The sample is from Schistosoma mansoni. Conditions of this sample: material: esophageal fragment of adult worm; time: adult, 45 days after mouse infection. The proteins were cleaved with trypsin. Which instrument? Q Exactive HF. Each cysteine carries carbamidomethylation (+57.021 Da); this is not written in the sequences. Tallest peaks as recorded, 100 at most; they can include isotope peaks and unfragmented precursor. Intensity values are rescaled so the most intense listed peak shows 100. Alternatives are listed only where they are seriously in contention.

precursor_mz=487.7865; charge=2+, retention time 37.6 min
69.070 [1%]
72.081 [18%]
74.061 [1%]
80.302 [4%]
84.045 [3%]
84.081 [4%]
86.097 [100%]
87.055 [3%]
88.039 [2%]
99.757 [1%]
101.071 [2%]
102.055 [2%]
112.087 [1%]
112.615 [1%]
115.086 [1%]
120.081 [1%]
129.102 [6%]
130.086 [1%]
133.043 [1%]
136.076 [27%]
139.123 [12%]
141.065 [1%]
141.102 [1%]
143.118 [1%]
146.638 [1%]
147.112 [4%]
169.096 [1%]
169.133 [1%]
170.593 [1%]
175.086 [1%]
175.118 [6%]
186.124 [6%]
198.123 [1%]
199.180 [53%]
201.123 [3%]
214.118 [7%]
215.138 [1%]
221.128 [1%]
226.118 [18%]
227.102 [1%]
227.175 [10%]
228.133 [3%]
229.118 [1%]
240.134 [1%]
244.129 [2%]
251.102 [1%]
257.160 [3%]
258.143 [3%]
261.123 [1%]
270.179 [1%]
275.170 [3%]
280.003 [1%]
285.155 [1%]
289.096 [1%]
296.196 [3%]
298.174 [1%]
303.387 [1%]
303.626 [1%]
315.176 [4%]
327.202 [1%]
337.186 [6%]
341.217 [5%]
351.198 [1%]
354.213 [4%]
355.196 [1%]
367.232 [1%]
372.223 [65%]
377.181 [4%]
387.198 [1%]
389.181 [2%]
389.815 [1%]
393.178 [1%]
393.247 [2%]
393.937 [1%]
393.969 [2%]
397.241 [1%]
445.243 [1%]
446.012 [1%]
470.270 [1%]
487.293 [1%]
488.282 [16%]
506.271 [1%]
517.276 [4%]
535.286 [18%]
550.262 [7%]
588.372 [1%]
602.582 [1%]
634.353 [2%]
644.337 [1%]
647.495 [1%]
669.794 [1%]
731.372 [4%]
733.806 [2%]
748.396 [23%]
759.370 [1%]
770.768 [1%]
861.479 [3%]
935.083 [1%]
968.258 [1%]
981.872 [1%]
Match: LINVYPQK, high, 99%
Formula: C46H75N11O12 | Precursor mass error: -1.3 ppm | Explained intensity: 77% | Protein: dihydropyrimidinase (A0A3Q0KI64) | Residues: 409-416 | Organism: Schistosoma mansoni | Order not fixed by the main ion series: none
Peak labels: 147.112 y1 | 275.170 y2 | 372.223 y3 | 535.286 y4 | 634.353 y5 | 748.396 y6 | 861.479 y7 | 227.175 b2 | 341.217 b3 | 129.102 y1-18 | 130.086 y1-17 | 257.160 y2-18 | 258.143 y2-17 | 354.213 y3-18 | 355.196 y3-17 | 517.276 y4-18 | 731.372 y6-17 | 199.180 a2 | 186.124 int NV-28 | 198.123 int PQ-28 | 214.118 int NV | 226.118 int PQ | 228.133 int IN | 261.123 int YP | 327.202 int INV | 377.181 int NVY | 389.181 int YPQ | 72.081 imm. V | 84.045 imm. Q-17 | 84.081 imm. K-17 | 86.097 imm. L/I | 87.055 imm. N | 101.071 imm. Q | 136.076 imm. Y